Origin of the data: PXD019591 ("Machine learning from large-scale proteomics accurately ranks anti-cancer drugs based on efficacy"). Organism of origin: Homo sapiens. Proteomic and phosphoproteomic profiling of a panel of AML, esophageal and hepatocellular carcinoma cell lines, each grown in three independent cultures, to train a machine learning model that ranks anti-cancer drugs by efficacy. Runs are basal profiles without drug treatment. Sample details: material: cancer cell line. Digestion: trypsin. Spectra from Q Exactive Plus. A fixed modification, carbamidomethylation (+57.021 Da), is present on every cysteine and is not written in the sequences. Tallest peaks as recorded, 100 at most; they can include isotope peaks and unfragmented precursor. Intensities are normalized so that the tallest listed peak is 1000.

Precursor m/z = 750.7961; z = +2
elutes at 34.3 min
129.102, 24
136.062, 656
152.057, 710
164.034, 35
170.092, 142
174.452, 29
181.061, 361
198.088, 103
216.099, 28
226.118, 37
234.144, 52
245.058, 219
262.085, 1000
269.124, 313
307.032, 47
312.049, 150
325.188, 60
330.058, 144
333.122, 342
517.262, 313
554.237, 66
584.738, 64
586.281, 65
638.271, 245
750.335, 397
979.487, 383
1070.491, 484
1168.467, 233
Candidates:
* NM(+15.99)APGAVCS(+79.97)PGESK (very likely, 90%)
Formula: C56H94N17O25PS2; Theoretical neutral mass: 1499.5786 Da; Precursor mass error: -0.6 ppm; Cleavages seen: 4 of 13; Protein's organism: Homo sapiens; Neutral mass: 1499.578 Da; Order taken from the database: N1-M2, P4-S9, P10-E12, S13-K14
Marked peaks:
y1-H2O	129.102
b2-CH4SO	198.088
int. APG	226.118
y2	234.144
b2-NH3	245.058
b2	262.085
b3-CH4SO	269.124
int. PGAV	325.188
b3	333.122
y5	517.262
y11^2	584.738
y6-H3PO4	586.281
y11-H3PO4	1070.491
y11	1168.467